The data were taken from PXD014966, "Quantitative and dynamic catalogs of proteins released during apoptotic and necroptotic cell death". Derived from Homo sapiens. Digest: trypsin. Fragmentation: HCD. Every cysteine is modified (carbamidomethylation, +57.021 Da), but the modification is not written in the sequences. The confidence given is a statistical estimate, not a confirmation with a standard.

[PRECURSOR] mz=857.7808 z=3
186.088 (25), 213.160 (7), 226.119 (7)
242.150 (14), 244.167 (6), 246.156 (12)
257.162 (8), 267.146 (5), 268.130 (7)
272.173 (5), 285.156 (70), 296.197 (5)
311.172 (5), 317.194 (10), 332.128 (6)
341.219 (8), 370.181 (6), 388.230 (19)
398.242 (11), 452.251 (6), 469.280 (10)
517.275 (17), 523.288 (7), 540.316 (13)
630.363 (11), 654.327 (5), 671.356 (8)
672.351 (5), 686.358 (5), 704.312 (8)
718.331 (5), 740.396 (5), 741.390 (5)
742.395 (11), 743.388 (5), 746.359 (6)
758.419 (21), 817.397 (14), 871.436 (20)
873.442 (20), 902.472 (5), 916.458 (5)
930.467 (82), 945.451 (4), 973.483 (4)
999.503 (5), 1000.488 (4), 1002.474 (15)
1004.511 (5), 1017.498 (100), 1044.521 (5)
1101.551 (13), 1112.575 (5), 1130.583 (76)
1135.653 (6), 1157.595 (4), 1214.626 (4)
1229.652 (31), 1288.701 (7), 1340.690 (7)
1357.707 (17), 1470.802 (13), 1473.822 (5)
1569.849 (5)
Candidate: NAVLAAMAEMVLQVLSGDQLEAAAR [very high]
Calculated mass: 2570.3196 Da
Mass error: +0.4 ppm
Cleavages seen: 22 of 24
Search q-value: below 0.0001
Source protein: Condensin complex subunit 1 (NCAPD2, Q15021)
Residues: 335-359
Order taken from the database: N1-A2, A24-R25
Labelled peaks: b2 (186.088), internal-VL (213.160), internal-LQ (242.150), y2 (246.156), a3 (257.162), b3-H2O (267.146), b3-NH3 (268.130), b3 (285.156), y3 (317.194), internal-MAE (332.128), internal-VLQ (341.219), y4 (388.230), b4 (398.242), b5-NH3 (452.251), b5 (469.280), y5 (517.275), b6-NH3 (523.288), b6 (540.316), y6 (630.363), b7-NH3 (654.327), b7 (671.356), y7-NH3 (741.390), b8 (742.395), y7 (758.419), b9 (871.436), y8 (873.442), y9 (930.467), b10 (1002.474), y10 (1017.498), b11 (1101.551), y11-H2O (1112.575), y11 (1130.583), b12 (1214.626), y12 (1229.652), y13-NH3 (1340.690), y13 (1357.707), y14 (1470.802), y15 (1569.849)